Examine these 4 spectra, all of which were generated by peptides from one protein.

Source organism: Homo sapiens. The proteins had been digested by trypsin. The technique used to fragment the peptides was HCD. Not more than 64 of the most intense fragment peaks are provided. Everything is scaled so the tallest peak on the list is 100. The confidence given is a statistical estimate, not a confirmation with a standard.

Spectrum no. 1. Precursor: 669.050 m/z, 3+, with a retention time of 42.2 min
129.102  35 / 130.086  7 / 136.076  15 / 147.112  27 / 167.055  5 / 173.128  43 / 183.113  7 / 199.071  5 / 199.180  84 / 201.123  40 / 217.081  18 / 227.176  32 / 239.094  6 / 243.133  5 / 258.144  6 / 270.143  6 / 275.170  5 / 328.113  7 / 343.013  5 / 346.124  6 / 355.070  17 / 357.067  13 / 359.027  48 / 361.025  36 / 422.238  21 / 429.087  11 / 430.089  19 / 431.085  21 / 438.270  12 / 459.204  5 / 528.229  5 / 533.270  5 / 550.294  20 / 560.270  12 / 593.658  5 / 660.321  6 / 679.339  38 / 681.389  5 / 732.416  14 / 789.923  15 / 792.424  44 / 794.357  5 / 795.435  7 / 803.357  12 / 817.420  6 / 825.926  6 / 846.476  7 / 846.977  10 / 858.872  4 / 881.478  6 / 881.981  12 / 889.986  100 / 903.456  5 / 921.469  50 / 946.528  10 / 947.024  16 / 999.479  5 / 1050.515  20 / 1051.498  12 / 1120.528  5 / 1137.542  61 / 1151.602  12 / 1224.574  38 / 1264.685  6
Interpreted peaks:
- 147.112: y1
- 438.270: y3
- 681.389: y5
- 795.435: y6
- 1151.602: y9
- 1264.685: y10
- 732.416: y12^2
- 789.923: y13^2
- 846.476: y14^2
- 889.986: y15^2
- 593.658: y15^3
- 946.528: y16^2
- 227.176: b2
- 129.102: y1-H2O
- 130.086: y1-NH3
- 881.478: y15-NH3^2
- 199.180: a2
- 136.076: imm Y
- 846.977: y14^2+i
- 881.981: y15-NH3^2+i
- 947.024: y16^2+i
Match: IISLDAKLNLENKDYKK
P(correct): 0.99

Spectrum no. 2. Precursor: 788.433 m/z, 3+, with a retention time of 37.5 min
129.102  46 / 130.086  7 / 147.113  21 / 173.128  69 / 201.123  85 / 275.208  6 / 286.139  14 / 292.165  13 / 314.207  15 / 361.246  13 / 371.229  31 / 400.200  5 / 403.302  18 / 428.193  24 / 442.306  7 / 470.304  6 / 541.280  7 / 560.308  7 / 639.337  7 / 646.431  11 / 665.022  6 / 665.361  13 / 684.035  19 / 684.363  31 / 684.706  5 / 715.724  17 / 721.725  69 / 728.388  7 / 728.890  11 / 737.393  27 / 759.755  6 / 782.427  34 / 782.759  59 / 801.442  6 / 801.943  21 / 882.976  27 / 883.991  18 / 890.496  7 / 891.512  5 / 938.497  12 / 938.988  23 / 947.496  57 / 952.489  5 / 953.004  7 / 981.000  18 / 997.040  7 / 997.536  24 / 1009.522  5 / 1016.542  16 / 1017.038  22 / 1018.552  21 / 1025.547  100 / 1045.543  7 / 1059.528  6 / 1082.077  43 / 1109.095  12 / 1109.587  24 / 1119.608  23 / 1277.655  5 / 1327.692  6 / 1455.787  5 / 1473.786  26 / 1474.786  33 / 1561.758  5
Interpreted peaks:
- 147.113: y1
- 275.208: y2
- 403.302: y3
- 646.431: y5
- 1018.552: y9
- 1119.608: y10
- 560.308: y10^2
- 1277.655: y12
- 639.337: y12^2
- 801.442: y15^2
- 882.976: y16^2
- 947.496: y17^2
- 997.040: y18^2
- 1025.547: y19^2
- 684.035: y19^3
- 1082.077: y20^2
- 721.725: y20^3
- 201.123: b2
- 314.207: b3
- 371.229: b4
- 470.304: b5
- 890.496: b8
- 1473.786: b15
- 737.393: b15^2
- 981.000: b19^2
- 1109.095: b21^2
- 129.102: y1-H2O
- 130.086: y1-NH3
- 938.497: y17-H2O^2
- 938.988: y17-NH3^2
- 1016.542: y19-H2O^2
- 1017.038: y19-NH3^2
- 1455.787: b15-H2O
- 728.388: b15-H2O^2
- 728.890: b15-NH3^2
- 173.128: a2
- 442.306: a5
- 782.427: precursor-H2O^3
- 782.759: precursor-NH3^3
- 286.139: int. GVE
- 292.165: int. YK
- 684.363: y19^3+i
- 1474.786: b15+i
Match: SLIGVEYKPVSATGAEDKDKKK
P(correct): 0.99

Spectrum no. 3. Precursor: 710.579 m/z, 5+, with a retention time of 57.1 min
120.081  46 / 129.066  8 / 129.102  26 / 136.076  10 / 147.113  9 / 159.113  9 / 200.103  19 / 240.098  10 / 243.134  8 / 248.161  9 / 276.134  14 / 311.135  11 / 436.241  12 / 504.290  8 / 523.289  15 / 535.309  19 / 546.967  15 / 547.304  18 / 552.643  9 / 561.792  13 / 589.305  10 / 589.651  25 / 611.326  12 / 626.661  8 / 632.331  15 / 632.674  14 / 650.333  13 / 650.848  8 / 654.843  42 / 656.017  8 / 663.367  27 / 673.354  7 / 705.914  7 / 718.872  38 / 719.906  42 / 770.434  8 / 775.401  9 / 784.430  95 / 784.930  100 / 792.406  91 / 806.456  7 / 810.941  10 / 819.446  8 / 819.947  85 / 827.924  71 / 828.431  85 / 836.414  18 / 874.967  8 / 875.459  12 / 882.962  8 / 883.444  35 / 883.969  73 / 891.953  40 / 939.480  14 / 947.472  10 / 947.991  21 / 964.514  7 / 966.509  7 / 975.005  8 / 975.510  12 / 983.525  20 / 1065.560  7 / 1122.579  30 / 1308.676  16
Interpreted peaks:
- 147.113: y1
- 248.161: y2
- 436.241: y4
- 535.309: y5
- 650.333: y6
- 836.414: y7
- 964.514: y8
- 1065.560: y9
- 1122.579: y10
- 561.792: y10^2
- 611.326: y11^2
- 1308.676: y12
- 654.843: y12^2
- 718.872: y13^2
- 792.406: y14^2
- 827.924: y15^2
- 891.953: y16^2
- 504.290: b5
- 663.367: b11^2
- 719.906: b12^2
- 784.430: b13^2
- 523.289: b13^3
- 819.947: b14^2
- 546.967: b14^3
- 883.969: b15^2
- 589.651: b15^3
- 983.525: b17^2
- 656.017: b17^3
- 129.102: y1-H2O
- 883.444: y16-NH3^2
- 810.941: b14-H2O^2
- 874.967: b15-H2O^2
- 875.459: b15-NH3^2
- 975.005: b17-NH3^2
- 200.103: int. AQ
- 243.134: int. LE
- 276.134: int. FQ
- 120.081: imm F
- 547.304: b14^3+i
- 784.930: b13^2+i
- 828.431: y15^2+i
- 975.510: b17-NH3^2+i
Match: APVHVKRWFGFLEAQQAFQSVGTKWDVSTTK
P(correct): 0.90

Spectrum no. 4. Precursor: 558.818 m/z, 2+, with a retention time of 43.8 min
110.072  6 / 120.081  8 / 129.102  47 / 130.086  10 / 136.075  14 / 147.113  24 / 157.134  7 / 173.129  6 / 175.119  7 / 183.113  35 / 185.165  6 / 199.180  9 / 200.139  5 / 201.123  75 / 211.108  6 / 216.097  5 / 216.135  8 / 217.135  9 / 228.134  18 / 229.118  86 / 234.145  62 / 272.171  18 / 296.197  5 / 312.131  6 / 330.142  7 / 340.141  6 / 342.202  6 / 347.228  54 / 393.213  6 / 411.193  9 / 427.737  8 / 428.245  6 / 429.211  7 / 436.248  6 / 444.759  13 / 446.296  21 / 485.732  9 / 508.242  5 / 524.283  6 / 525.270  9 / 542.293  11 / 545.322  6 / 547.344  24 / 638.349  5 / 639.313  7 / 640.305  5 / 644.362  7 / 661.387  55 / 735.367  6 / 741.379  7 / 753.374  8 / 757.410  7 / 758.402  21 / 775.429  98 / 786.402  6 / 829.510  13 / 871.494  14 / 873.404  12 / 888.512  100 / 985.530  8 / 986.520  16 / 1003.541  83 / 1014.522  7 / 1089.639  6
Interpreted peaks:
- 147.113: y1
- 234.145: y2
- 347.228: y3
- 446.296: y4
- 547.344: y5
- 661.387: y6
- 775.429: y7
- 888.512: y8
- 444.759: y8^2
- 1003.541: y9
- 229.118: b2
- 342.202: b3
- 129.102: y1-H2O
- 130.086: y1-NH3
- 216.135: y2-H2O
- 644.362: y6-NH3
- 758.402: y7-NH3
- 871.494: y8-NH3
- 436.248: y8-NH3^2
- 985.530: y9-H2O
- 986.520: y9-NH3
- 211.108: b2-H2O
- 753.374: b7-NH3
- 201.123: a2
- 200.139: int. LN-CO
- 216.097: int. NT
- 228.134: int. LN
- 312.131: int. NNT-H2O
- 330.142: int. NNT
- 429.211: int. NNTV
Match: LN(deam)LNNTVLSK
P(correct): 0.99

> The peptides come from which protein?
Bifunctional glutamate/proline--tRNA ligase (EPRS1, P07814).